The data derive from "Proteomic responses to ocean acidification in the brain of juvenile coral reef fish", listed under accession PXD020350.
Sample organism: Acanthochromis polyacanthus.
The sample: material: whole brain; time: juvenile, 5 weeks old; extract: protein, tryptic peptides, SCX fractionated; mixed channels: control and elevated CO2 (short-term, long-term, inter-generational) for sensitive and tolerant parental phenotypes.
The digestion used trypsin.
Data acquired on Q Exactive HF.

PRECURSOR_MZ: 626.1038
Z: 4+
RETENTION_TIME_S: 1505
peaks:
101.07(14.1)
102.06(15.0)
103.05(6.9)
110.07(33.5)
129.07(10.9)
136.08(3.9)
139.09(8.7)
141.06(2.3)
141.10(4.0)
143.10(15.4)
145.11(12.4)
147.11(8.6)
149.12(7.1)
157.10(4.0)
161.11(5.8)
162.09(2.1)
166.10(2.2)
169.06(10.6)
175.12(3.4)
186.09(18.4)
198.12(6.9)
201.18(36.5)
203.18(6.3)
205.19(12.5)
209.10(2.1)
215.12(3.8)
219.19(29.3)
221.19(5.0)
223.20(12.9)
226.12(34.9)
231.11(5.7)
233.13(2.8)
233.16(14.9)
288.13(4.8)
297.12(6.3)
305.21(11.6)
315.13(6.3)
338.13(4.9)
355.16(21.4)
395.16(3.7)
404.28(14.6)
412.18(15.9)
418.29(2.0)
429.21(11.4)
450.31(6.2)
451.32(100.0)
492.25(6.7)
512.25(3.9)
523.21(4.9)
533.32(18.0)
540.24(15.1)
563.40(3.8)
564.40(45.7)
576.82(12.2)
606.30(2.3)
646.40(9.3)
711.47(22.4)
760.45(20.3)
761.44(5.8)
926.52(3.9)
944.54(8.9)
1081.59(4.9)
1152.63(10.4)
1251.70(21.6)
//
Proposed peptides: {"(itraq8)-VEINPSHAVPQEGQFLK(itraq8)": "almost certain"}
Elemental formula: C99[13C]14H181N29[15N]2O32 | Theoretical neutral mass: 2500.3899 Da | Mass error: -1.5 ppm | Matched intensity: 63% | Bond coverage: 11 of 16 | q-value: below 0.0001 | Observed mass: 2500.386 Da
Peak labels: 451.32 [y1+], 564.40 [y2+], 711.47 [y3+], 404.28 [b1+], 533.32 [b2+], 646.40 [b3+], 760.45 [b4+], 944.54 [b6+], 1081.59 [b7+], 1152.63 [b8+], 576.82 [b8++], 1251.70 [b9+], 926.52 [b6-H2O+], 186.09 [int(GQ)], 198.12 [int(PQ-CO)], 209.10 [int(HA)], 226.12 [int(PQ)], 297.12 [int(QEG-H2O)], 315.13 [int(QEG)], 355.16 [int(PQE)], 412.18 [int(PQEG)], 492.25 [int(PSHAV)], 540.24 [int(PQEGQ)], 101.07 [Imm-Q], 102.06 [Imm-E], 110.07 [Imm-H], 305.21 [intact tag]